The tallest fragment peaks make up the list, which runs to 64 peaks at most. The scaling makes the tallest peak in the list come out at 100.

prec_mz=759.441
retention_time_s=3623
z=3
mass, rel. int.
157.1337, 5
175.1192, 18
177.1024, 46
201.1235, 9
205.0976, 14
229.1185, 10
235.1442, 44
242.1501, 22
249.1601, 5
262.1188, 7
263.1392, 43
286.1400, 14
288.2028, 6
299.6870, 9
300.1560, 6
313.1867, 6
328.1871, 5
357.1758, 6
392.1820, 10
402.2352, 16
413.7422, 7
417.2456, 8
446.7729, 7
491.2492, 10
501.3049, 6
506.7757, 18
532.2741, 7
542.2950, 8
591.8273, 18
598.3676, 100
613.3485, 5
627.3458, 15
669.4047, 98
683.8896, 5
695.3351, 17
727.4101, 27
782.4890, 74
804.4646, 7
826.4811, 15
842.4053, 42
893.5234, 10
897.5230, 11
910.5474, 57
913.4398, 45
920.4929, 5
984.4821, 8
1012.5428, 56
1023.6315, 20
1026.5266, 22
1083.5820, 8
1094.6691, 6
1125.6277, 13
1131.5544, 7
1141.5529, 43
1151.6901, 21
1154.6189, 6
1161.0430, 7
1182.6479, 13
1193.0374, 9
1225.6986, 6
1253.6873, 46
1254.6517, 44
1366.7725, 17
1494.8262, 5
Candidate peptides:
- VRDLSGVVADIGALQLAPAALAR (99%)
Modified residues: none; Elemental formula: C100H174N30O30; Bond coverage: 12 of 22; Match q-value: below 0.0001; Protein: 2-Keto-4-pentenoate hydratase/2-oxohepta-3-ene-1,7-dioic acid hydratase (H16_A0072, Q0KFJ7); Precursor neutral mass: 2275.301 Da; Order taken from the database: V1-V7, P18-A22
Peaks accounted for: y1 175.1192; b3-H2O^2+ 177.1024; LS internal 201.1235; DL internal 229.1185; LQ internal 242.1501; VAD internal 286.1400; y6^2+ 299.6870; ADI internal 300.1560; ALQ internal 313.1867; ADIG internal 357.1758; b8^2+ 413.7422; b10^2+ 506.7757; b12^2+ 591.8273; y6 598.3676; b13^2+ 627.3458; y7 669.4047; b14^2+ 683.8896; b7 727.4101; y8 782.4890; b16^2+ 804.4646; b8 826.4811; y9-NH3 893.5234; b9 897.5230; y9 910.5474; b10 1012.5428; y10 1023.6315; y11 1094.6691; b11 1125.6277; y12 1151.6901; b12 1182.6479; a13 1225.6986; b13 1253.6873; b14 1366.7725; b15 1494.8262

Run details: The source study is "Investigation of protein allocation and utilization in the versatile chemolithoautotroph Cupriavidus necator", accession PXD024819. The material is from Cupriavidus necator H16. Sample details: strain: H16 (DSM 428); genome: GCA_000009285.2; material: whole cells; setting: chemostat steady state; medium: minimal medium, ammonium limitation (fructose carbon source); dilution rate: 0.25 per hour. Protein digestion was performed with trypsin. The instrument was Q Exactive HF, and the fragmentation method was HCD.